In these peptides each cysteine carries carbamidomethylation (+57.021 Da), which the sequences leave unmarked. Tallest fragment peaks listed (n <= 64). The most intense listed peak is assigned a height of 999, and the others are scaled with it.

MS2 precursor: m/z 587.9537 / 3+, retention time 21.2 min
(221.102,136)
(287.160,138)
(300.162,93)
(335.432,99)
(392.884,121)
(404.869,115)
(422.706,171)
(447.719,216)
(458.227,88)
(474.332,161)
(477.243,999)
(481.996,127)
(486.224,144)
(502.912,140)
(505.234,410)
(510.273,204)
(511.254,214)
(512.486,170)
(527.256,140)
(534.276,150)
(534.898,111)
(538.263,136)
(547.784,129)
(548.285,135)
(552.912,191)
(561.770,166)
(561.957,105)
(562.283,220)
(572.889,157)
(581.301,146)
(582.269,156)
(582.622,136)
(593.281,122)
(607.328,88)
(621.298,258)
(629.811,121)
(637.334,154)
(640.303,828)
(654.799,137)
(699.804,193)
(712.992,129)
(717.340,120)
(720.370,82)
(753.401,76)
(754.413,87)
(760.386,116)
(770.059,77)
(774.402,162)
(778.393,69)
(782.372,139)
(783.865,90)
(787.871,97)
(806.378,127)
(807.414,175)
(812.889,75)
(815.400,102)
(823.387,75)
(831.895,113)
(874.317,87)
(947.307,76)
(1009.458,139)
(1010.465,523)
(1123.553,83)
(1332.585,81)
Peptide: TGEHIVAGEDIYGGTSR (confidence 90%)
PTMs: none
Elemental formula: C74H116N22O28
Precursor mass error: +3.6 ppm
Matched intensity: 31%
Bonds covered: 6 of 16
Precursor neutral mass: 1760.839 Da
Order not fixed by the main ion series: T1-I5, A7-E9, G13-R17
Matched peaks: {"477.24": "y5", "640.30": "y6", "505.23": "b10++", "447.72": "b9++", "561.77": "b11++", "582.27": "precursor-NH3+++", "637.33": "b6", "1009.46": "b10", "538.26": "b5", "753.40": "y7"}

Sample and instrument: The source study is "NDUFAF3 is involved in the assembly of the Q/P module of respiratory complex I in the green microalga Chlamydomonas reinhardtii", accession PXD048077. Species sampled: Chlamydomonas reinhardtii. Recorded for this sample: material: purified mitochondria; extract: immunoprecipitation eluate. Enzyme used for proteolysis: trypsin. Mass spectrometer: Q Exactive.